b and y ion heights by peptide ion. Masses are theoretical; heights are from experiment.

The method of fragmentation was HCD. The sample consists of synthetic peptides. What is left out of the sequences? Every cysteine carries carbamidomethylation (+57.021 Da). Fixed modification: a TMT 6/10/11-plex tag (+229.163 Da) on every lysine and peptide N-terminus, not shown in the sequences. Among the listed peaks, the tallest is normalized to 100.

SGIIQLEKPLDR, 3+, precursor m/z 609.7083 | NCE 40
175.119 100 y1
290.146 5 y2
317.202 2 b1
429.274 20 y5(2+)
487.308 43 b3
493.795 3 y6(2+)
500.283 28 y4
550.337 4 y7(2+)
600.392 34 b4
614.367 2 y8(2+)
664.421 16 b8(2+)
712.948 2 b9(2+)
728.450 24 b5
827.003 19 b11(2+)
841.534 8 b6
857.541 6 y5
970.577 11 b7
986.583 5 y6
1099.667 3 y7
1227.726 3 y8

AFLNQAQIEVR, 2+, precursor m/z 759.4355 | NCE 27
175.119 39 y1
274.187 100 y2
301.207 48 b1
403.230 10 y3
448.276 31 b2
561.360 31 b3
675.403 17 b4
715.410 11 y6
803.461 13 b5
843.468 8 y7
874.498 14 b6
957.511 30 y8
1002.557 19 b7
1070.595 15 y9
1115.641 9 b8
1217.664 34 y10
1244.684 44 b9
1343.752 13 b10

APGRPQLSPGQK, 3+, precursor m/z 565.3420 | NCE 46
301.207 100 b1
306.195 11 b4(2+)
329.708 8 y4(2+)
354.721 5 b5(2+)
376.276 46 y1
418.751 8 b6(2+)
455.282 19 b3
475.293 3 b7(2+)
504.334 14 y2
518.809 7 b8(2+)
542.322 2 y8(2+)
561.356 46 y3
595.846 4 b10(2+)
611.383 5 b4
620.372 1 y9(2+)
648.883 1 y10(2+)
658.409 93 y4
659.875 3 b11(2+)
697.409 18 y11(2+)
708.435 7 b5
745.441 33 y5
836.494 4 b6
858.525 8 y6
949.578 2 b7
986.583 1 y7
1083.636 9 y8
1190.684 2 b10

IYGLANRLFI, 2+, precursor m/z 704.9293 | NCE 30
132.102 2 y1
279.170 15 y2
343.254 100 b1
506.318 21 b2
509.306 42 b7(2+)
548.355 3 y4
563.339 10 b3
565.848 17 b8(2+)
639.382 32 b9(2+)
662.398 5 y5
676.423 28 b4
733.436 8 y6
747.460 18 b5
846.520 4 y7
861.503 5 b6
903.541 15 y8
1066.604 42 y9

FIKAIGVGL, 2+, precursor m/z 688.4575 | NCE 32
189.123 4 y2
288.192 1 y3
345.213 1 y4
377.239 12 b1
458.297 2 y5
459.812 28 b4(2+)
490.323 7 b2
516.354 72 b5(2+)
544.865 64 b6(2+)
594.399 100 b7(2+)
622.910 40 b8(2+)
847.581 3 b3
886.592 7 y7
918.618 3 b4
999.676 6 y8
1031.702 4 b5
1088.723 2 b6

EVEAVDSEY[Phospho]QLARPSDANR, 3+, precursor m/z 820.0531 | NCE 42
175.119 60 y1
289.162 6 y2
330.159 2 y6(2+)
359.213 63 b1
360.199 100 y3
408.210 6 y7(2+)
443.728 8 y8(2+)
458.281 26 b2
475.226 7 y4
500.270 4 y9(2+)
562.258 6 y5
587.324 56 b3
658.361 55 b4
659.311 49 y6
757.429 21 b5
793.852 3 y13(2+)
815.412 2 y7
872.456 31 b6
900.424 3 b13(2+)
959.488 8 b7
1050.473 5 y18(2+)
1088.531 11 b8
1331.561 2 b9

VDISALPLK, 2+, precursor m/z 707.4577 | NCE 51
329.239 21 b1
376.276 28 y1
429.287 3 y6(2+)
444.266 100 b2
489.360 7 y2
557.350 21 b3
586.413 19 y3
644.382 41 b4
699.497 2 y4
715.419 13 b5
828.503 2 b6

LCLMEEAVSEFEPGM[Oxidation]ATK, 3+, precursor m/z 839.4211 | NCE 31
343.254 1 b1
348.202 3 y4(2+)
376.276 16 y1
425.239 67 y6(2+)
477.323 16 y2
489.760 2 y7(2+)
548.361 19 y3
616.369 10 b3
695.396 6 y4
747.409 20 b4
752.417 10 y5
849.470 100 y6
876.452 24 b5
978.513 12 y7
1005.495 29 b6
1076.532 59 b7
1125.581 10 y8
1175.600 39 b8
1254.624 3 y9
1262.632 11 b9
1341.656 5 y10
1391.675 15 b10
1538.743 7 b11
1667.786 25 b12

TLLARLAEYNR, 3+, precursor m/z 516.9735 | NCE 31
175.119 53 y1
289.162 5 y2
331.218 8 b1
383.198 4 y6(2+)
392.766 62 b5(2+)
444.302 29 b2
449.308 7 b6(2+)
452.225 46 y3
484.826 16 b7(2+)
549.348 100 b8(2+)
553.309 3 y9(2+)
557.386 47 b3
581.268 26 y4
609.851 18 y10(2+)
628.423 15 b4
630.879 39 b9(2+)
652.305 60 y5
687.901 90 b10(2+)
765.389 52 y6